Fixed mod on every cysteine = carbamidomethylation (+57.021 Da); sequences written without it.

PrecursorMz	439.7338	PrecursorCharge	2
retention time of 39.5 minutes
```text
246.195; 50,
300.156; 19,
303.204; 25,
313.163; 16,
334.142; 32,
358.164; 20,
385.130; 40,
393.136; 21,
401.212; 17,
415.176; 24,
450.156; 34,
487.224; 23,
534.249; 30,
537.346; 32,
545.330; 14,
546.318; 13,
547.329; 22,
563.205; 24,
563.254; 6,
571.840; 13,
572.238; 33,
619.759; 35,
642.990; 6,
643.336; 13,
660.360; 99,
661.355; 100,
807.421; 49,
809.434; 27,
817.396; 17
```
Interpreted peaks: int(ELG) 300.156; y3 303.204; b3 334.142; int(DEL) 358.164; y5 545.330; y6-17 643.336; y6 660.360; y7 807.421
Proposed sequence: AFDELGVK
Match confidence: 99%
Precursor error: -1.7 ppm
Intensity explained: 32%
Bond coverage: 4 of 7
Order not shown by the fragments: E4-L5, G6-K8

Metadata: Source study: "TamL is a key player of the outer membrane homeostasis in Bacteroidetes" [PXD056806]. Taxonomy: Flavobacterium johnsoniae. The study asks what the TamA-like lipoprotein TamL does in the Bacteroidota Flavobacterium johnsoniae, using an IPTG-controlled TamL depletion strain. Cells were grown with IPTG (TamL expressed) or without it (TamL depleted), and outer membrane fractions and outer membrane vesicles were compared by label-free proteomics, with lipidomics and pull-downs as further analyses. Conditions of this sample: medium: CYE medium. Digestion enzyme: trypsin. Tandem mass spectra were obtained on timsTOF Pro.